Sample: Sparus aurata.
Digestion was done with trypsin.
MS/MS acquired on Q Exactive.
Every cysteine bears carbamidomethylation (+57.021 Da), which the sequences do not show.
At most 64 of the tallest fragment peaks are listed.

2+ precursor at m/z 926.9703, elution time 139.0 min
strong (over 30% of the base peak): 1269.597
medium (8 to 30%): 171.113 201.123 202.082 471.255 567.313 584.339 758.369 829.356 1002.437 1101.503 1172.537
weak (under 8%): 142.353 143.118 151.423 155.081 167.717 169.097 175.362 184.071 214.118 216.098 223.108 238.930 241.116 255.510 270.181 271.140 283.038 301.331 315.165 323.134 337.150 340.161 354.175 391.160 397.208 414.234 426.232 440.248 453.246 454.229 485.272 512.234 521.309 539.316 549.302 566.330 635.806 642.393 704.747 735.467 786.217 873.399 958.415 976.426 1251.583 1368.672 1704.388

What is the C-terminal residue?
K, that is, lysine.

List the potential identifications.
GILSNVPAVEDTTDFFK [confident]

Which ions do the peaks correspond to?
a2 (143.118); int PA (169.097); b2 (171.113); int SN-H2O (184.071); int LS (201.123); int SN (202.082); int NV (214.118); int LSN (315.165); int PAVE (397.208); int LSNV (414.234); b5 (485.272); int PAVED (512.234); b6-H2O (566.330); b6-NH3 (567.313); b6 (584.339); y6 (758.369); y7 (873.399); y8 (1002.437); y9 (1101.503); y10 (1172.537); y11-H2O (1251.583); y11 (1269.597); y12 (1368.672)

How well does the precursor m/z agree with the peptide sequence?
That is an error of +0.3 ppm, since the calculated m/z is 926.9700.

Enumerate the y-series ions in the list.
y6, y7, y8, y9, y10, y11 and y12.

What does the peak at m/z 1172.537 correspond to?
m/z 1172.537, ion y10, the last 10 residues (AVEDTTDFFK), charge 1+.

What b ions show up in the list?
b2, b5 and b6.